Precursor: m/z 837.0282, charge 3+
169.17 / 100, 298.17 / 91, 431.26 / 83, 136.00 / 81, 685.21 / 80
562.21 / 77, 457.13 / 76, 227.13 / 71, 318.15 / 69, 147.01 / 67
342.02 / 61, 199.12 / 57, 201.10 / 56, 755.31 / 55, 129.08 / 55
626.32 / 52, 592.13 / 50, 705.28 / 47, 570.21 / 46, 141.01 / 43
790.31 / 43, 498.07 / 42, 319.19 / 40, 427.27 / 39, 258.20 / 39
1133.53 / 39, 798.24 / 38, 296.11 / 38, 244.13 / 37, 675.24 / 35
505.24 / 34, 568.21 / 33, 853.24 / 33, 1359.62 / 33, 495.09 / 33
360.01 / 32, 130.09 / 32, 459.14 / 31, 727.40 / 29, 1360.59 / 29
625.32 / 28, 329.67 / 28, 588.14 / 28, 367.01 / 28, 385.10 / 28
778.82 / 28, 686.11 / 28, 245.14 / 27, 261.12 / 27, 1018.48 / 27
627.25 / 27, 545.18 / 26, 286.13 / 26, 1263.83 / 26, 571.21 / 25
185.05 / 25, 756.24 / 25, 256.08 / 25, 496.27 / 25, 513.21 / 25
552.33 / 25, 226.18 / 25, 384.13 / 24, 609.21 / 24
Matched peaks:
147.01  y1+ +K
261.12  y2+ +N
318.15  y3+ +G
431.26  y4+ +L
562.21  y5+ +M
675.24  y6+ +I
790.31  y7+ +D
1018.48  y9+ +DL
1133.53  y10+ +D
1359.62  y12+ +PE
853.24  b7+
129.08  y1-H2O+
545.18  y5-NH3+
1360.59  y12+ iso1
Peptide call: IES(ph)DAQEPAEPEDDLDIMLGNK [0.99]
Mods: phosphorylation on S3
Chemical formula: C101H162N25O45PS
Monoisotopic mass: 2508.0615 Da
Error: +0.5 ppm
Matched intensity: 24%
Protein match: Eukaryotic translation initiation factor 2 subunit 2 (Eif2s2, Q99L45)
Protein positions: 103-124
Observed mass: 2508.063 Da
Order not shown by the fragments: I1-E7, P8-E10, P11-E12, D14-L15

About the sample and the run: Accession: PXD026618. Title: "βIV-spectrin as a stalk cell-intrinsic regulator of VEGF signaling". Source organism: Mus musculus. Sample conditions: material: endothelial cells; extract: phosphopeptide enrichment, TiO2. Acquisition instrument: Orbitrap Fusion Lumos. Fragment masses are of low resolution, good to about 0.5 m/z.